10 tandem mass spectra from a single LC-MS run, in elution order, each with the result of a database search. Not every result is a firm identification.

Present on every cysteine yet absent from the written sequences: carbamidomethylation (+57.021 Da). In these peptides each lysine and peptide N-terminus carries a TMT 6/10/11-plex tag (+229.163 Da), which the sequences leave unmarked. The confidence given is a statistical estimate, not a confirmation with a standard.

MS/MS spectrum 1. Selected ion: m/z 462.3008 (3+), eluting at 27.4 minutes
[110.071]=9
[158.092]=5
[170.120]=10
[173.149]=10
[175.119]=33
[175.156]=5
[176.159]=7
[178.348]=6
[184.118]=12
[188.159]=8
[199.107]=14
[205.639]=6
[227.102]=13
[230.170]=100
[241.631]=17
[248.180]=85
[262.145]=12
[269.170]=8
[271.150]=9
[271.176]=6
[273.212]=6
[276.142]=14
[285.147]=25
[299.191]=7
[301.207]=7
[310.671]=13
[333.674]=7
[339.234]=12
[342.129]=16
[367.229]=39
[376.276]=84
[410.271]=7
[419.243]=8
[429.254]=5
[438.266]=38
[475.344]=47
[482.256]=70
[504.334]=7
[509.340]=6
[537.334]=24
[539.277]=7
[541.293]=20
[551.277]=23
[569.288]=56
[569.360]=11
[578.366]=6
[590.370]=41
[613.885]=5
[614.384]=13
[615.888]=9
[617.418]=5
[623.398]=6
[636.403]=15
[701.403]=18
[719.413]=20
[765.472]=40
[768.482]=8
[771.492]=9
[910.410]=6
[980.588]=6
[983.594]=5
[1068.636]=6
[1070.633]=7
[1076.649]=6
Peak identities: no ion series assigned
First choice: none found

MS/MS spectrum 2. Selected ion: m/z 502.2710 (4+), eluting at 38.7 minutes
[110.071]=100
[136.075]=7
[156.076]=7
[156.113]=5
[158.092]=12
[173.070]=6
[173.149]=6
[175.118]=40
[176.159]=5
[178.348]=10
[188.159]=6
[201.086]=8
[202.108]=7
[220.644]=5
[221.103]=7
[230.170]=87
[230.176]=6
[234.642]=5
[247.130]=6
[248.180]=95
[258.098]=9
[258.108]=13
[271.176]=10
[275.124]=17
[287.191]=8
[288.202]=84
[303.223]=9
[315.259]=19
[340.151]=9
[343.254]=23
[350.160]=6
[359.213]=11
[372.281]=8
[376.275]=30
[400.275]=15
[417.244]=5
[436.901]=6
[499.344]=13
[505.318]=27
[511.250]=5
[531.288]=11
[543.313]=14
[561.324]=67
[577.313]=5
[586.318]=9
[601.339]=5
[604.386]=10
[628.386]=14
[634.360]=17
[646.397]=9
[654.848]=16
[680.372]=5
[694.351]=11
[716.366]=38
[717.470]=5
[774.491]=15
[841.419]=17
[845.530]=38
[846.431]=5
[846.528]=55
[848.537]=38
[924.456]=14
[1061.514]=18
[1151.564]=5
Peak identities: no ion series assigned
First choice: unknown

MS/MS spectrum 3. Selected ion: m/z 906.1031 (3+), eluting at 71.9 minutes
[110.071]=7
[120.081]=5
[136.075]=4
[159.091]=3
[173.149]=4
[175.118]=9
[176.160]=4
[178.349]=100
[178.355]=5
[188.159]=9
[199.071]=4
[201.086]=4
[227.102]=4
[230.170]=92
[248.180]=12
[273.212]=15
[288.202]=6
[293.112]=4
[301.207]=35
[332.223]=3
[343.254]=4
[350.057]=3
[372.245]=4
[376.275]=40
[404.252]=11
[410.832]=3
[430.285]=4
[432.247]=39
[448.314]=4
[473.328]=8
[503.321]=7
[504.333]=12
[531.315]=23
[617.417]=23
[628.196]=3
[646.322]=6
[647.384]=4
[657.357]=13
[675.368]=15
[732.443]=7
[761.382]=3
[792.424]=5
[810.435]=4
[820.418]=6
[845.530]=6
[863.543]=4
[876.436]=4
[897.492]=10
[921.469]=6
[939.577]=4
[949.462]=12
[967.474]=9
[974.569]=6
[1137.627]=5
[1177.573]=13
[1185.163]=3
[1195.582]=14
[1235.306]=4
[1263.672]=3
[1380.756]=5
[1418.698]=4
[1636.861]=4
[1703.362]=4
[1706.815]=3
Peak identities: no ion series assigned
First choice: not identified

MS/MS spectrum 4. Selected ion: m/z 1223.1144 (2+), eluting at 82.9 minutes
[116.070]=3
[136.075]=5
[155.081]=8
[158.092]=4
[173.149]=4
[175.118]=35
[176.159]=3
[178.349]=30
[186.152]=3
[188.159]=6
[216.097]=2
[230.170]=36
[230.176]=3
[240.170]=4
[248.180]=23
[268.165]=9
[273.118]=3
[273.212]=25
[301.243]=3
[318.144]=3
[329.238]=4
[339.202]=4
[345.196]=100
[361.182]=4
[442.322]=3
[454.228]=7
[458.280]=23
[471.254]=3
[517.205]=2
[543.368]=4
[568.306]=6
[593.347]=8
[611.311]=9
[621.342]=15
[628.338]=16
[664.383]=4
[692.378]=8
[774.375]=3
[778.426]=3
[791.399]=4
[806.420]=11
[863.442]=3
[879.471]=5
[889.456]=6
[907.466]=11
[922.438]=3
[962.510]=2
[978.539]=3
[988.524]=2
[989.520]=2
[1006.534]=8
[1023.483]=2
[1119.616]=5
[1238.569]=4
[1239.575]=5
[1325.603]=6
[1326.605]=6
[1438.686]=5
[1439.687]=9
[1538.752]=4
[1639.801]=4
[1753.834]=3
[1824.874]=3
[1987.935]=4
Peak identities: no ion series assigned
First choice: no reliable match

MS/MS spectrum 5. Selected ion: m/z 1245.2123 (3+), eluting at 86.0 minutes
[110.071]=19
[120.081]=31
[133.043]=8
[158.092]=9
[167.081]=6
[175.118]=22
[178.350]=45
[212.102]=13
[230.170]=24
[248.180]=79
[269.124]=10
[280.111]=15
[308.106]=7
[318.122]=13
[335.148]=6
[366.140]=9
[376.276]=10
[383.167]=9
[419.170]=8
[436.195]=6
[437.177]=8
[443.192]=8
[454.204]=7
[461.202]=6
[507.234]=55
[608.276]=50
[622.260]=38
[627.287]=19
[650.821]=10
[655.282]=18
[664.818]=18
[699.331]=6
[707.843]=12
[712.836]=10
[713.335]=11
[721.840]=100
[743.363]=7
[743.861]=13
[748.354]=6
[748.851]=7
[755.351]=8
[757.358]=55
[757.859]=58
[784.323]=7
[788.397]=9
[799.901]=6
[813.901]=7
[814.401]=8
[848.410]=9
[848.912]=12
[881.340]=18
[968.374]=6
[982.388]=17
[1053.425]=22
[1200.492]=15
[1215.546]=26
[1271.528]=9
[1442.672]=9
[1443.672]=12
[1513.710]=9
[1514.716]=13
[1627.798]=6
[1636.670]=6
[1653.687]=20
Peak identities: no ion series assigned
First choice: no reliable match

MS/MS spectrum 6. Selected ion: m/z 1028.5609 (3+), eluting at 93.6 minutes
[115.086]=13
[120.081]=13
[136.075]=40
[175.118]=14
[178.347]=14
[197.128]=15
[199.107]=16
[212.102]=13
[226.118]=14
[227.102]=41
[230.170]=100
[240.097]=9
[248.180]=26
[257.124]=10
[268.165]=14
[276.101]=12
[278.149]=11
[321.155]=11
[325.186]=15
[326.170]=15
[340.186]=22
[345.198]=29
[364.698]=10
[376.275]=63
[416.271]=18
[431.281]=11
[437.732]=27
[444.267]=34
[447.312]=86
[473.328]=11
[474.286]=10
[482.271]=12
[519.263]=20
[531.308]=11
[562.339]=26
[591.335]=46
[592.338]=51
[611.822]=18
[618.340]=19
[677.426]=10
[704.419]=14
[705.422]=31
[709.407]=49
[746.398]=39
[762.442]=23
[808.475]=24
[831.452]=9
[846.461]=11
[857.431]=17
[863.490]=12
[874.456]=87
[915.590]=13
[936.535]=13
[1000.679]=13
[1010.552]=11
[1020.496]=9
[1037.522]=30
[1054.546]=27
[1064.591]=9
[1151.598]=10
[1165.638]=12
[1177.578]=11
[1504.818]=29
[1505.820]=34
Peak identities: no ion series assigned
First choice: unknown

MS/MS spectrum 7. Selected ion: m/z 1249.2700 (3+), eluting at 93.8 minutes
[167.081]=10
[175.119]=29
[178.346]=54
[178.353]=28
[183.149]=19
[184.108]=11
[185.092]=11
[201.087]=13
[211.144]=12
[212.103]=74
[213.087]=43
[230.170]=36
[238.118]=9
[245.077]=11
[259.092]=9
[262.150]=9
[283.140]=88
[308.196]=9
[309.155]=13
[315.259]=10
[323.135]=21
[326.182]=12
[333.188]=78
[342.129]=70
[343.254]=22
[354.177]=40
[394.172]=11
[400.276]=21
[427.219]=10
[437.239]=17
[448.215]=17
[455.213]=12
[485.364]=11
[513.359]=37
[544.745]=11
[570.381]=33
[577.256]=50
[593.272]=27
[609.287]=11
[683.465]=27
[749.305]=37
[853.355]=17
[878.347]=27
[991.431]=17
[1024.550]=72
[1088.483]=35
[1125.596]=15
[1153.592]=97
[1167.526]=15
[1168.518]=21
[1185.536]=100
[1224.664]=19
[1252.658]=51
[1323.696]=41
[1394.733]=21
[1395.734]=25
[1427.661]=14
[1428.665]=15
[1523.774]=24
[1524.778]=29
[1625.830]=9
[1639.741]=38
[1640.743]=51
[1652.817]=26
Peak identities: no ion series assigned
First choice: unassigned

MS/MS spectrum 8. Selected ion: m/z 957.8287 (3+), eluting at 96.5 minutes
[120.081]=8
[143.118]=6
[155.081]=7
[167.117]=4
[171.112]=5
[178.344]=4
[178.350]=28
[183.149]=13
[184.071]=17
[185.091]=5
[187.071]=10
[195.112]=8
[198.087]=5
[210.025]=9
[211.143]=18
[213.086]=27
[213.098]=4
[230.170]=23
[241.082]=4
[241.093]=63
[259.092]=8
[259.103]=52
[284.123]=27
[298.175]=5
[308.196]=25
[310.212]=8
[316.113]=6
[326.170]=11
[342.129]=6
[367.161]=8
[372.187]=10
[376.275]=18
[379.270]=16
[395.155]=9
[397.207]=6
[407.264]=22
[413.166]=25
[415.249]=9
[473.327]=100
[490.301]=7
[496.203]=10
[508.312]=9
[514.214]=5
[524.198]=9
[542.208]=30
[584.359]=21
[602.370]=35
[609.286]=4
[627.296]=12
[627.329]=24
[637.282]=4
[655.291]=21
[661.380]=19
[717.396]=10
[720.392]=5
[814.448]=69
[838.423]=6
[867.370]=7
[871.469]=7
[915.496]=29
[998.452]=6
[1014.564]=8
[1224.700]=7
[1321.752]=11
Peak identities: no ion series assigned
First choice: none found

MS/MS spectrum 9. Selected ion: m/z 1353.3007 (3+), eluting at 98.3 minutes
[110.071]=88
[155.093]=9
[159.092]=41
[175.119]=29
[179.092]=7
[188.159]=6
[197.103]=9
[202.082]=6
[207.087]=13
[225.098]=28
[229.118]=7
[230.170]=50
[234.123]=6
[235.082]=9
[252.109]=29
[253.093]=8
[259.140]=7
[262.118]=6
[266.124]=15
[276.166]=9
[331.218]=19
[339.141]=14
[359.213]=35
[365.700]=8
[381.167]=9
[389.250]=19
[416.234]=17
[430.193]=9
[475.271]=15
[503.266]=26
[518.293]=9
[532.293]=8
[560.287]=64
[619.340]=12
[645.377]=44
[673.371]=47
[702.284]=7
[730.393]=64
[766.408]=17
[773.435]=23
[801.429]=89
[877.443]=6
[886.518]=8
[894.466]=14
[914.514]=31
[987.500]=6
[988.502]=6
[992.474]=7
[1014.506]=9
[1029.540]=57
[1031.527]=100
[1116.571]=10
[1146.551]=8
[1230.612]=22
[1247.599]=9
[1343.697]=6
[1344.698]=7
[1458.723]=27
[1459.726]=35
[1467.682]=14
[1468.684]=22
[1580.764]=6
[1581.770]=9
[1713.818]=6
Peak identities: no ion series assigned
First choice: none found

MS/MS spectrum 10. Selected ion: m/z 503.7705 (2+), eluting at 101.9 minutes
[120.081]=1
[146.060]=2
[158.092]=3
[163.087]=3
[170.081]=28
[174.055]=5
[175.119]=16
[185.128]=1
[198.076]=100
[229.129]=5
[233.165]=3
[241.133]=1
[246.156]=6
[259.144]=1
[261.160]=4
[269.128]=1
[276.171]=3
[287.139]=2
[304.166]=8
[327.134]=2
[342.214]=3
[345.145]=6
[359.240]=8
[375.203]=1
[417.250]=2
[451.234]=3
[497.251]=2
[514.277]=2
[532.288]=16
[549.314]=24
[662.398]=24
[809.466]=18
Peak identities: no ion series assigned
First choice: no reliable match

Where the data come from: Species in the dataset: Homo sapiens and Mus musculus. Experimental condition: material: patient-derived xenograft tumor; clinical group: ER-positive breast cancer; fraction: 05. Enzyme used for proteolysis: trypsin. Acquisition: HCD on LTQ Orbitrap.